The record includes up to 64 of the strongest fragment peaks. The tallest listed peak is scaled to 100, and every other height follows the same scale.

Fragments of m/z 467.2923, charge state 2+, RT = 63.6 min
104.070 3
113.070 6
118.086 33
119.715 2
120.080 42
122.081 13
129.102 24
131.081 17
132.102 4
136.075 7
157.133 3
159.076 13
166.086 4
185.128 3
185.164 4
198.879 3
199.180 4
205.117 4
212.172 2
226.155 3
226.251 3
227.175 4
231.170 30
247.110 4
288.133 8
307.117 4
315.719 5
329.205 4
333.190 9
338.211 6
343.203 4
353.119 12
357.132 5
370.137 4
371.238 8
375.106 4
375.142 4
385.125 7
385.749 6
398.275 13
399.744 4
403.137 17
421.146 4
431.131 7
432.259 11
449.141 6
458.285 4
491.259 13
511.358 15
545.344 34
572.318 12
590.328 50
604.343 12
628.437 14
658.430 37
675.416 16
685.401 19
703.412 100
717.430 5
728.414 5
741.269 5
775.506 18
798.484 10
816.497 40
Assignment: GTFGKVILV (confidence 0.99)
PTMs: none
Formula: C45H76N10O11
Intensity explained: 61%
Bonds covered: 6 of 8
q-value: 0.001
Fragment assignments: 118.086 -> y1 | 231.170 -> y2 | 628.437 -> y6 | 775.506 -> y7 | 159.076 -> b2 | 491.259 -> b5 | 590.328 -> b6 | 703.412 -> b7 | 816.497 -> b8 | 288.133 -> b3-H2O | 572.318 -> b6-H2O | 685.401 -> b7-H2O | 343.203 -> b7-H2O++ | 798.484 -> b8-H2O | 399.744 -> b8-H2O++ | 131.081 -> a2 | 675.416 -> a7 | 458.285 -> precursor-H2O++ | 199.180 -> internal IL-CO | 227.175 -> internal IL | 333.190 -> internal FGK | 398.275 -> internal GKVI | 432.259 -> internal FGKV | 120.080 -> immonium F

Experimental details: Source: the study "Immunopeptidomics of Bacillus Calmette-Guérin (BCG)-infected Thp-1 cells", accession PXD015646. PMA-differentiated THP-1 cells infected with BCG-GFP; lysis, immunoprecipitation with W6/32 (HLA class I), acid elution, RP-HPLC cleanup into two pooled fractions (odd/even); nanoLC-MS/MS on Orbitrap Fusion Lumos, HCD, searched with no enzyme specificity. Sample details: organism: Homo sapiens infected with Mycobacterium bovis BCG; strain: THP-1; material: macrophage-like cells (PMA-differentiated); treatment: infection with BCG-GFP; extract: HLA class I-bound peptides (W6/32 immunoprecipitation); fraction: pooled odd HPLC fractions. Take into account that no protease digestion was applied to these peptides. Spectra were acquired on Orbitrap Fusion Lumos.